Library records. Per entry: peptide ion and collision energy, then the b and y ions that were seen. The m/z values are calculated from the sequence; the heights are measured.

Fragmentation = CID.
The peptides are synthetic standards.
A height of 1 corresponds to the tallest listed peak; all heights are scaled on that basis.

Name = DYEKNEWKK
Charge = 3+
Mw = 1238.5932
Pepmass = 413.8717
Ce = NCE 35
| m/z | intensidad | asignación |
| :--- | :--- | :--- |
| 138.11 | 0.001 | y2++ |
| 147.11 | 0.033 | y1 |
| 231.15 | 0.103 | y3++ |
| 275.21 | 0.019 | y2 |
| 279.10 | 0.129 | b2 |
| 295.67 | 0.006 | y4++ |
| 325.64 | 0.003 | b5++ |
| 352.69 | 0.037 | y5++ |
| 390.16 | 0.023 | b6++ |
| 408.14 | 0.599 | b3 |
| 416.74 | 0.020 | y6++ |
| 461.29 | 0.074 | y3 |
| 481.26 | 1.000 | y7++ |
| 483.20 | 0.013 | b7++ |
| 536.24 | 0.007 | b4 |
| 547.25 | 0.033 | b8++ |
| 562.79 | 0.098 | y8++ |
| 590.33 | 0.019 | y4 |
| 650.28 | 0.011 | b5 |
| 704.37 | 0.028 | y5 |
| 779.32 | 0.043 | b6 |
| 832.47 | 0.001 | y6 |
| 961.51 | 0.001 | y7 |
| 965.40 | 0.006 | b7 |

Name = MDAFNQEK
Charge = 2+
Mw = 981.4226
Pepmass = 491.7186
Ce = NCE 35
| m/z | intensidad | asignación |
| :--- | :--- | :--- |
| 147.11 | 0.018 | y1 |
| 247.07 | 0.433 | b2 |
| 276.16 | 0.047 | y2 |
| 318.11 | 0.245 | b3 |
| 333.17 | 0.006 | y5++ |
| 368.68 | 0.033 | y6++ |
| 404.21 | 0.050 | y3 |
| 426.20 | 0.015 | y7++ |
| 465.18 | 0.079 | b4 |
| 518.26 | 0.382 | y4 |
| 579.22 | 0.024 | b5 |
| 665.33 | 0.412 | y5 |
| 707.28 | 0.025 | b6 |
| 736.36 | 1.000 | y6 |
| 836.32 | 0.052 | b7 |
| 851.39 | 0.563 | y7 |

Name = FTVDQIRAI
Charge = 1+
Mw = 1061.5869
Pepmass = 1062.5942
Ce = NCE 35
| m/z | intensidad | asignación |
| :--- | :--- | :--- |
| 348.19 | 0.001 | b3 |
| 359.24 | 0.024 | y3 |
| 463.22 | 0.023 | b4 |
| 472.32 | 0.031 | y4 |
| 591.28 | 0.027 | b5 |
| 600.38 | 1.000 | y5 |
| 704.36 | 0.033 | b6 |
| 715.41 | 0.049 | y6 |
| 814.48 | 0.029 | y7 |
| 860.46 | 0.344 | b7 |
| 915.53 | 0.026 | y8 |
| 931.50 | 0.133 | b8 |

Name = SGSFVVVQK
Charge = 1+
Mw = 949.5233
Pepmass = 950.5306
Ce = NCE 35
| m/z | intensidad | asignación |
| :--- | :--- | :--- |
| 275.17 | 0.037 | y2 |
| 374.24 | 0.549 | y3 |
| 379.16 | 0.063 | b4 |
| 473.31 | 0.565 | y4 |
| 478.23 | 0.535 | b5 |
| 572.38 | 0.178 | y5 |
| 577.30 | 1.000 | b6 |
| 676.37 | 0.667 | b7 |
| 719.45 | 0.115 | y6 |
| 804.43 | 0.226 | b8 |
| 806.48 | 0.110 | y7 |
| 863.50 | 0.016 | y8 |

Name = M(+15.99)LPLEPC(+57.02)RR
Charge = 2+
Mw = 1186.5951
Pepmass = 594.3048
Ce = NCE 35
| m/z | intensidad | asignación |
| :--- | :--- | :--- |
| 175.12 | 0.110 | y1 |
| 261.13 | 0.074 | b2 |
| 294.66 | 0.219 | y4++ |
| 331.22 | 0.052 | y2 |
| 358.18 | 0.041 | b3 |
| 359.18 | 0.031 | y5++ |
| 415.72 | 0.013 | y6++ |
| 464.25 | 1.000 | y7++ |
| 471.26 | 0.065 | b4 |
| 491.25 | 0.037 | y3 |
| 520.79 | 0.225 | y8++ |
| 588.30 | 0.518 | y4 |
| 600.31 | 0.112 | b5 |
| 717.35 | 0.024 | y5 |
| 830.43 | 0.020 | y6 |
| 857.39 | 0.033 | b7 |
| 927.48 | 0.126 | y7 |
| 1013.49 | 0.168 | b8 |
| 1040.57 | 0.032 | y8 |

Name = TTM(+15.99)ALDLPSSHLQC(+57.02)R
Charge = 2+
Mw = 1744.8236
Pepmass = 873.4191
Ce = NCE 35
| m/z | intensidad | asignación |
| :--- | :--- | :--- |
| 335.15 | 0.026 | y2 |
| 350.14 | 0.013 | b3 |
| 421.18 | 0.034 | b4 |
| 444.21 | 0.004 | y7++ |
| 463.21 | 0.064 | y3 |
| 492.74 | 0.024 | y8++ |
| 534.26 | 0.037 | b5 |
| 549.28 | 0.063 | y9++ |
| 576.29 | 0.073 | y4 |
| 606.79 | 0.008 | y10++ |
| 642.32 | 0.003 | b12++ |
| 649.29 | 0.163 | b6 |
| 663.34 | 0.035 | y11++ |
| 698.85 | 0.091 | y12++ |
| 706.35 | 0.004 | b13++ |
| 713.35 | 0.073 | y5 |
| 762.37 | 0.097 | b7 |
| 772.37 | 0.112 | y13++ |
| 786.36 | 0.022 | b14++ |
| 800.38 | 0.060 | y6 |
| 822.90 | 0.017 | y14++ |
| 859.42 | 0.020 | b8 |
| 887.42 | 0.051 | y7 |
| 946.46 | 0.005 | b9 |
| 984.47 | 1.000 | y8 |
| 1033.49 | 0.014 | b10 |
| 1097.55 | 0.422 | y9 |
| 1170.55 | 0.044 | b11 |
| 1212.58 | 0.238 | y10 |
| 1283.63 | 0.045 | b12 |
| 1325.66 | 0.035 | y11 |
| 1396.70 | 0.024 | y12 |
| 1411.69 | 0.019 | b13 |
| 1543.74 | 0.001 | y13 |
| 1571.72 | 0.014 | b14 |

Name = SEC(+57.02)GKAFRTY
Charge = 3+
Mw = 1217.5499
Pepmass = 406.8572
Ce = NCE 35
| m/z | intensidad | asignación |
| :--- | :--- | :--- |
| 182.08 | 0.039 | y1 |
| 217.08 | 0.114 | b2 |
| 220.12 | 0.001 | y3++ |
| 281.62 | 0.023 | b5++ |
| 283.13 | 0.008 | y2 |
| 293.65 | 0.011 | y4++ |
| 317.14 | 0.005 | b6++ |
| 329.17 | 0.036 | y5++ |
| 377.11 | 0.024 | b3 |
| 393.22 | 0.059 | y6++ |
| 421.73 | 0.098 | y7++ |
| 434.13 | 0.005 | b4 |
| 439.23 | 0.028 | y3 |
| 468.72 | 0.057 | b8++ |
| 501.74 | 1.000 | y8++ |
| 519.25 | 0.035 | b9++ |
| 562.23 | 0.188 | b5 |
| 566.27 | 0.074 | y9++ |
| 586.30 | 0.025 | y4 |
| 633.27 | 0.002 | b6 |
| 657.34 | 0.029 | y5 |
| 785.43 | 0.001 | y6 |
| 842.45 | 0.001 | y7 |
| 936.44 | 0.001 | b8 |

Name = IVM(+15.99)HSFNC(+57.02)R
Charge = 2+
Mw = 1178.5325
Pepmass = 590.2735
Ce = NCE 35
| m/z | intensidad | asignación |
| :--- | :--- | :--- |
| 175.12 | 0.062 | y1 |
| 213.16 | 0.067 | b2 |
| 335.15 | 0.082 | y2 |
| 342.15 | 0.005 | y5++ |
| 360.20 | 0.136 | b3 |
| 366.18 | 0.012 | b6++ |
| 410.68 | 0.134 | y6++ |
| 423.20 | 0.011 | b7++ |
| 449.19 | 0.108 | y3 |
| 484.20 | 1.000 | y7++ |
| 497.25 | 0.150 | b4 |
| 503.22 | 0.048 | b8++ |
| 533.73 | 0.267 | y8++ |
| 584.29 | 0.192 | b5 |
| 596.26 | 0.181 | y4 |
| 683.29 | 0.562 | y5 |
| 731.35 | 0.029 | b6 |
| 820.35 | 0.598 | y6 |
| 845.40 | 0.067 | b7 |
| 967.39 | 0.109 | y7 |
| 1005.43 | 0.080 | b8 |
| 1066.46 | 0.006 | y8 |

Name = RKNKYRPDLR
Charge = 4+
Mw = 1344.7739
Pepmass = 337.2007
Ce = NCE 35
| m/z | intensidad | asignación |
| :--- | :--- | :--- |
| 143.11 | 0.014 | b2++ |
| 144.61 | 0.002 | y2++ |
| 175.12 | 0.058 | y1 |
| 176.45 | 0.009 | b4+++ |
| 200.13 | 0.031 | b3++ |
| 202.12 | 0.003 | y3++ |
| 230.81 | 0.003 | b5+++ |
| 250.65 | 0.065 | y4++ |
| 264.17 | 0.146 | b4++ |
| 273.82 | 0.017 | y6+++ |
| 282.84 | 0.041 | b6+++ |
| 285.20 | 0.108 | b2 |
| 288.20 | 0.557 | y2 |
| 316.52 | 0.070 | y7+++ |
| 328.70 | 1.000 | y5++ |
| 345.71 | 0.027 | b5++ |
| 353.53 | 0.193 | b8+++ |
| 354.53 | 0.106 | y8+++ |
| 391.23 | 0.083 | b9+++ |
| 397.23 | 0.068 | y9+++ |
| 399.25 | 0.056 | b3 |
| 403.23 | 0.040 | y3 |
| 410.23 | 0.414 | y6++ |
| 474.27 | 0.177 | y7++ |
| 500.28 | 0.045 | y4 |
| 529.80 | 0.010 | b8++ |
| 531.30 | 0.050 | y8++ |

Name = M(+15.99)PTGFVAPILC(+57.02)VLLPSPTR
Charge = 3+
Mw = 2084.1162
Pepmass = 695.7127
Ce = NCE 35
| m/z | intensidad | asignación |
| :--- | :--- | :--- |
| 245.10 | 0.005 | b2 |
| 276.17 | 0.003 | y2 |
| 279.16 | 0.012 | y5++ |
| 335.70 | 0.016 | y6++ |
| 346.14 | 0.010 | b3 |
| 373.22 | 0.033 | y3 |
| 392.24 | 0.003 | y7++ |
| 441.77 | 0.041 | y8++ |
| 460.25 | 0.044 | y4 |
| 550.23 | 0.044 | b5 |
| 557.30 | 1.000 | y5 |
| 578.33 | 0.046 | y10++ |
| 634.87 | 0.027 | y11++ |
| 670.39 | 0.316 | y6 |
| 683.40 | 0.045 | y12++ |
| 720.34 | 0.092 | b7 |
| 768.45 | 0.007 | y14++ |
| 783.47 | 0.259 | y7 |
| 817.39 | 0.010 | b8 |
| 841.99 | 0.029 | y15++ |
| 870.50 | 0.033 | y16++ |
| 882.54 | 0.056 | y8 |
| 930.48 | 0.138 | b9 |
| 969.55 | 0.005 | y18++ |
| 1042.57 | 0.047 | y9 |
| 1043.56 | 0.113 | b10 |
| 1155.66 | 0.018 | y10 |
| 1203.59 | 0.057 | b11 |
| 1302.66 | 0.036 | b12 |
| 1415.74 | 0.015 | b13 |

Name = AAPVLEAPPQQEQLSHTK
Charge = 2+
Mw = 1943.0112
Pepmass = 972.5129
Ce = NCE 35
| m/z | intensidad | asignación |
| :--- | :--- | :--- |
| 339.20 | 0.017 | b4 |
| 385.22 | 0.011 | y3 |
| 452.29 | 0.037 | b5 |
| 472.25 | 0.020 | y4 |
| 581.33 | 0.113 | b6 |
| 585.34 | 0.006 | y5 |
| 598.31 | 0.003 | y10++ |
| 646.83 | 0.066 | y11++ |
| 652.37 | 0.228 | b7 |
| 682.35 | 0.019 | y12++ |
| 713.39 | 0.019 | y6 |
| 746.87 | 0.014 | y13++ |
| 749.42 | 0.019 | b8 |
| 803.42 | 0.062 | y14++ |
| 842.44 | 0.024 | y7 |
| 846.47 | 0.002 | b9 |
| 848.94 | 0.006 | b16++ |
| 852.95 | 0.006 | y15++ |
| 899.46 | 0.010 | b17++ |
| 901.48 | 0.234 | y16++ |
| 936.99 | 0.020 | y17++ |
| 1098.55 | 0.005 | y9 |
| 1102.59 | 0.012 | b11 |
| 1195.61 | 0.051 | y10 |
| 1231.63 | 0.010 | b12 |
| 1292.66 | 1.000 | y11 |
| 1359.69 | 0.008 | b13 |
| 1363.70 | 0.166 | y12 |
| 1472.77 | 0.028 | b14 |
| 1492.74 | 0.059 | y13 |
| 1559.81 | 0.009 | b15 |
| 1605.82 | 0.022 | y14 |
| 1696.87 | 0.009 | b16 |
| 1704.89 | 0.002 | y15 |
| 1797.91 | 0.001 | b17 |
| 1801.94 | 0.001 | y16 |

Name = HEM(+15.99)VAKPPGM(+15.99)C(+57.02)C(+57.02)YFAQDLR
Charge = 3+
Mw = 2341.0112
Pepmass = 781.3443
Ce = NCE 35
| m/z | intensidad | asignación |
| :--- | :--- | :--- |
| 266.15 | 0.011 | y4++ |
| 267.11 | 0.147 | b2 |
| 288.20 | 0.599 | y2 |
| 301.67 | 0.005 | y5++ |
| 375.20 | 0.017 | y6++ |
| 403.23 | 0.041 | y3 |
| 405.20 | 0.028 | b7++ |
| 414.14 | 0.030 | b3 |
| 453.73 | 0.021 | b8++ |
| 456.73 | 0.036 | y7++ |
| 482.24 | 0.036 | b9++ |
| 513.21 | 0.096 | b4 |
| 531.29 | 0.069 | y4 |
| 555.76 | 0.030 | b10++ |
| 584.25 | 0.152 | b5 |
| 602.33 | 0.112 | y5 |
| 635.77 | 0.073 | b11++ |
| 690.28 | 0.065 | y10++ |
| 712.34 | 0.291 | b6 |
| 718.79 | 0.102 | y11++ |
| 749.39 | 0.512 | y6 |
| 767.32 | 0.252 | y12++ |
| 797.32 | 0.122 | b13++ |
| 809.40 | 0.026 | b7 |
| 815.84 | 1.000 | y13++ |
| 870.85 | 0.055 | b14++ |
| 879.89 | 0.207 | y14++ |
| 906.45 | 0.145 | b8 |
| 912.46 | 0.120 | y7 |
| 915.41 | 0.336 | y15++ |
| 964.94 | 0.410 | y16++ |
| 1038.46 | 0.979 | y17++ |
| 1072.49 | 0.074 | y8 |
| 1084.46 | 0.072 | b18++ |
| 1102.98 | 0.276 | y18++ |
| 1110.51 | 0.022 | b10 |
| 1232.52 | 0.068 | y9 |
| 1270.54 | 0.007 | b11 |
| 1379.55 | 0.013 | y10 |
| 1430.57 | 0.006 | b12 |
| 1436.58 | 0.017 | y11 |
| 1533.63 | 0.019 | y12 |
| 1593.63 | 0.002 | b13 |
| 1630.68 | 0.118 | y13 |
| 1829.81 | 0.003 | y15 |
| 1928.88 | 0.002 | y16 |

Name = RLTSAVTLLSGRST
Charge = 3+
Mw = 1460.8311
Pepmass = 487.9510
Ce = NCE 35
| m/z | intensidad | asignación |
| :--- | :--- | :--- |
| 182.10 | 0.001 | y3++ |
| 207.10 | 0.026 | y2 |
| 254.13 | 0.005 | y5++ |
| 265.16 | 0.001 | b5++ |
| 270.19 | 0.002 | b2 |
| 310.67 | 0.072 | y6++ |
| 314.69 | 0.010 | b6++ |
| 363.20 | 0.033 | y3 |
| 365.22 | 0.106 | b7++ |
| 367.21 | 0.027 | y7++ |
| 371.24 | 0.013 | b3 |
| 417.74 | 0.051 | y8++ |
| 420.22 | 0.767 | y4 |
| 421.76 | 0.324 | b8++ |
| 458.27 | 0.018 | b4 |
| 467.27 | 0.028 | y9++ |
| 478.30 | 1.000 | b9++ |
| 502.79 | 0.011 | y10++ |
| 507.25 | 0.716 | y5 |
| 521.82 | 0.905 | b10++ |
| 529.31 | 0.026 | b5 |
| 546.31 | 0.004 | y11++ |
| 550.33 | 0.013 | b11++ |
| 620.34 | 0.285 | y6 |
| 628.38 | 0.363 | b6 |
| 653.37 | 0.002 | y13++ |
| 671.89 | 0.745 | b13++ |
| 729.43 | 0.105 | b7 |
| 733.42 | 0.020 | y7 |
| 834.47 | 0.008 | y8 |
| 842.51 | 0.171 | b8 |
| 955.59 | 0.003 | b9 |